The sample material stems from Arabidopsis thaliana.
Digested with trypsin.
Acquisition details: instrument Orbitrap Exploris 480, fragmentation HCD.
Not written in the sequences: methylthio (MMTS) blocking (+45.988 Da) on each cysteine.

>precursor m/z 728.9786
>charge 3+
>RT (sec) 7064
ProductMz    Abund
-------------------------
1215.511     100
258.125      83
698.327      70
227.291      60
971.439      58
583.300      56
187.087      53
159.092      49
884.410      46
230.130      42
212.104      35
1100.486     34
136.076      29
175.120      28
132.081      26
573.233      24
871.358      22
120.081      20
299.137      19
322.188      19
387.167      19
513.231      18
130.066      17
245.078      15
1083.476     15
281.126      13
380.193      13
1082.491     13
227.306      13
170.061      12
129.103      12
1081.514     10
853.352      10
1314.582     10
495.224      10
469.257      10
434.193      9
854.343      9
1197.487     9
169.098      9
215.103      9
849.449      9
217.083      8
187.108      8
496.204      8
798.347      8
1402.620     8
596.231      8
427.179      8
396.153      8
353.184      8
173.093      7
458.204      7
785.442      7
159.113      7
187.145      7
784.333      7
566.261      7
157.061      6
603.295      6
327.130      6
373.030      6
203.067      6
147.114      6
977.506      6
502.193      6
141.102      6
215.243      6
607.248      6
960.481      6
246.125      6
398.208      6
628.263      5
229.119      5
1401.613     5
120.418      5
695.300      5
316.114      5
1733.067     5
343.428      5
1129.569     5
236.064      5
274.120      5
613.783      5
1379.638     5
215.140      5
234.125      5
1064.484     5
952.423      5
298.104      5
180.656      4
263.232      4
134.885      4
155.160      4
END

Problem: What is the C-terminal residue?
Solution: R (arginine).

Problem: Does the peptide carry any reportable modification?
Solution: Negative.

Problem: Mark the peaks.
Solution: 120.081 [Imm-F], 159.092 [Imm-W], 159.113 [int(SV-CO)], 169.098 [int(SV-H2O)], 175.120 [y1+], 187.108 [int(SV)], 212.104 [int(PN)], 215.103 [int(VD)], 217.083 [int(ES)], 230.130 [a2+], 245.078 [int(DE)], 246.125 [int(SW-CO)], 258.125 [b2+], 274.120 [int(SW)], 281.126 [int(PNS-H2O)], 298.104 [int(EAD-H2O)], 299.137 [int(PNS)], 316.114 [int(EAD)], 322.188 [y2+], 327.130 [int(DPN)], 387.167 [b3+], 398.208 [int(PNSV)], 434.193 [y6-NH3++], 458.204 [b4+], 469.257 [y3+], 502.193 [int(WEAD)], 513.231 [int(PNSVD)], 573.233 [b5+], 583.300 [y4+], 698.327 [y5+], 784.333 [b7+], 798.347 [y13-NH3++], 853.352 [b8-H2O+], 854.343 [b8-NH3+], 871.358 [b8+], 884.410 [y6+], 952.423 [b9-H2O+], 971.439 [y7+], 1100.486 [y8+], 1215.511 [y9+], 1314.582 [y10+], 1401.613 [y11+], 1402.620 [y11+ isotope]

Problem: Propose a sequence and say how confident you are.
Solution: AWEADPNSVDESWDNFFR (firm)

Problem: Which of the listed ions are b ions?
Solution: b2, b3, b4, b5, b7 and b8.